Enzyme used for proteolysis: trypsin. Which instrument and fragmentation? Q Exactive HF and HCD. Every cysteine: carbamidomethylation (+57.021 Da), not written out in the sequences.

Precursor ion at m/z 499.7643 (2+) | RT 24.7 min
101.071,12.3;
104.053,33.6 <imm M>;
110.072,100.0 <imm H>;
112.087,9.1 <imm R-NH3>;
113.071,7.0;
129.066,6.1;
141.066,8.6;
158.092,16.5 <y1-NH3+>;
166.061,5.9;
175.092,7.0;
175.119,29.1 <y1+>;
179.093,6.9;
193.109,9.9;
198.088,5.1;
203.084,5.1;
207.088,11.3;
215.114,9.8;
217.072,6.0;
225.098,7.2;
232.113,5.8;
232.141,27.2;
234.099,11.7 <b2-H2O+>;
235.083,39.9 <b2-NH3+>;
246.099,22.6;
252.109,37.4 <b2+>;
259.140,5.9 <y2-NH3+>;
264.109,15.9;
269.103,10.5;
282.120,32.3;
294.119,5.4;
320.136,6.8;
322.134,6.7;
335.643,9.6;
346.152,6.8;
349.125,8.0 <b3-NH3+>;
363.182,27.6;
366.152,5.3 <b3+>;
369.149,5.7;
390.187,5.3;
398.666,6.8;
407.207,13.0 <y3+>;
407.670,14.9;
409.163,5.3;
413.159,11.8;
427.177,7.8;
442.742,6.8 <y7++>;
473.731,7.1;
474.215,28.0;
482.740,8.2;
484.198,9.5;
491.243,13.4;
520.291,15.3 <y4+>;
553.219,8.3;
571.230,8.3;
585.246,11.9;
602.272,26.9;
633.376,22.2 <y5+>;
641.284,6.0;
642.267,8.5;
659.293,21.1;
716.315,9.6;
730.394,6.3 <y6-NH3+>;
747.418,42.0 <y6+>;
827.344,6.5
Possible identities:
#1 NHNLIMTR | 0.99
Modifications: none; Elemental formula: C41H71N15O12S; Monoisotopic mass: 997.5127 Da; Mass error: +1.3 ppm; Share of listed intensity explained: 44%; Backbone bonds with an ion: 6 of 7; Measured neutral mass: 997.514 Da; Residues whose order the peaks leave open: M6-T7